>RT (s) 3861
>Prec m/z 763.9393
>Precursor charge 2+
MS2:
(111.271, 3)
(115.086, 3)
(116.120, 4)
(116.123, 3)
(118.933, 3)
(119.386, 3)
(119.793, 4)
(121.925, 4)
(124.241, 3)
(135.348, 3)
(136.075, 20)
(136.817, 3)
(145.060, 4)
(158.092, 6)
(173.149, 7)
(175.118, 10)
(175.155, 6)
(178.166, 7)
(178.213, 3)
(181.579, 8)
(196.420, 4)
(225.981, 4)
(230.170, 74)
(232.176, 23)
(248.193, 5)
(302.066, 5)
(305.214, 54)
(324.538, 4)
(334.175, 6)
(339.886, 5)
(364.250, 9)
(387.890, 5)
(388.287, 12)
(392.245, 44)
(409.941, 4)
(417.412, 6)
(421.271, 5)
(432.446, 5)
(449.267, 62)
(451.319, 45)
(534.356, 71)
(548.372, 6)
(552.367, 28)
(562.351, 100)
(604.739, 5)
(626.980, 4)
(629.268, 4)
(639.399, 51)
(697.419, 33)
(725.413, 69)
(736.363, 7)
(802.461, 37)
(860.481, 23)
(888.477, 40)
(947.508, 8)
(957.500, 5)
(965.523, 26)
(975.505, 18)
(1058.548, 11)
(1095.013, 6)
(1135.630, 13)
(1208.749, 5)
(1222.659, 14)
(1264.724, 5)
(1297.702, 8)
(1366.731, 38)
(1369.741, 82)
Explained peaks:
y1: 451.319
y2: 552.367
y3: 639.399
y4: 802.461
y5: 965.523
y7: 1135.630
b1: 392.245
b2: 449.267
b3: 562.351
b4: 725.413
b5: 888.477
b6: 975.505
y5-H2O: 947.508
b6-H2O: 957.500
b7-H2O: 1058.548
a1: 364.250
a2: 421.271
a3: 534.356
a4: 697.419
a5: 860.481
int(GLY): 334.175
immonium Y: 136.075
whole tag: 305.214
Putative peptide: [TMTpro]-SGLYYSTK[TMTpro]
Estimated probability: 99%
Chemical formula: C58[13C]14H113N11[15N]4O20
Precursor error: +0.2 ppm
Intensity explained: 65%
Bond coverage: 7 of 7
Neutral mass: 1525.864 Da
Residues the ladder does not order: none

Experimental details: Derived from Mus musculus. The proteins underwent trypsin digestion. Mass spectrometer: Orbitrap Fusion Lumos.